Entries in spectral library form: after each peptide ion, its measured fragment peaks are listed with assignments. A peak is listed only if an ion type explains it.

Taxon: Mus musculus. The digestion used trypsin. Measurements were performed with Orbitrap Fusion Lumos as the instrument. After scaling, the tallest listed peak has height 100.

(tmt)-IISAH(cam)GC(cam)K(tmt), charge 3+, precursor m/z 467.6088
230.171 (87) = cleaved tag, 238.130 (5) = int. AH(cam)-CO
252.110 (10) = int. H(cam)G, 266.125 (6) = int. AH(cam)
315.260 (22) = a1, 343.255 (40) = b1
376.277 (31) = y1, 394.209 (30) = y4++
404.748 (13) = b5++, 428.344 (4) = a2
433.260 (4) = b6++, 456.339 (39) = b2
473.243 (5) = y6++, 515.377 (9) = a3
525.361 (26) = b3-H2O, 529.785 (6) = y7++
536.307 (25) = y2, 543.372 (97) = b3
586.414 (24) = a4, 593.329 (100) = y3
596.398 (23) = b4-H2O, 614.409 (51) = b4
787.409 (9) = y4, 858.445 (4) = y5
945.478 (6) = y6
Conf.: 0.90

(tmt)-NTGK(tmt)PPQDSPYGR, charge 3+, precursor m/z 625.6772
158.092 (10) = y1-NH3, 175.119 (13) = y1
230.170 (100) = cleaved tag, 323.171 (10) = int. PPQ
341.147 (9) = int. PQD, 344.213 (17) = b1
430.274 (59) = b4++, 438.198 (18) = int. PPQD
502.285 (9) = b3, 508.744 (11) = y9++
579.289 (83) = y5, 648.870 (37) = b8++
692.385 (12) = b9++, 859.538 (10) = b4
919.427 (18) = y8, 999.449 (15) = y9-NH3
1016.478 (51) = y9
Conf.: 0.99

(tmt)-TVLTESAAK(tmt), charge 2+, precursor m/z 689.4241
230.171 (100) = cleaved tag, 303.224 (14) = a1
331.219 (40) = b1, 376.277 (32) = y1
402.292 (13) = a2, 412.277 (4) = b2-H2O
430.287 (38) = b2, 447.314 (14) = y2
515.376 (6) = a3, 518.352 (12) = y3
543.372 (21) = b3, 605.384 (21) = y4
644.420 (10) = b4, 680.419 (4) = parent-H2O++
716.416 (4) = y5-H2O, 734.427 (10) = y5
745.468 (4) = a5, 773.463 (13) = b5
835.475 (18) = y6, 842.484 (4) = b6-H2O
860.495 (12) = b6, 913.523 (5) = b7-H2O
931.535 (9) = b7, 948.559 (14) = y7
1002.570 (5) = b8, 1047.629 (8) = y8
Conf.: 0.99

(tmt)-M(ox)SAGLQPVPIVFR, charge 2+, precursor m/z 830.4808
120.081 (20) = F immonium, 158.093 (7) = y1-NH3
175.119 (35) = y1, 230.170 (100) = cleaved tag
242.150 (5) = int. AGL, 305.161 (10) = y2-NH3
310.213 (18) = int. VPI, 322.188 (8) = y2
377.206 (5) = b1, 400.240 (13) = b2-CH4SO
404.230 (9) = y3-NH3, 471.277 (9) = b3-CH4SO
528.299 (33) = b4-CH4SO, 592.297 (7) = b4
614.367 (11) = y5-NH3, 631.393 (21) = y5
641.383 (30) = b5-CH4SO, 705.382 (7) = b5
769.441 (60) = b6-CH4SO, 798.478 (52) = parent-CH4SO++
827.515 (38) = y7, 833.440 (15) = b6
955.573 (9) = y8, 965.562 (18) = b8-CH4SO
1125.677 (15) = y10, 1196.714 (26) = y11
1283.746 (22) = y12
Conf.: 0.99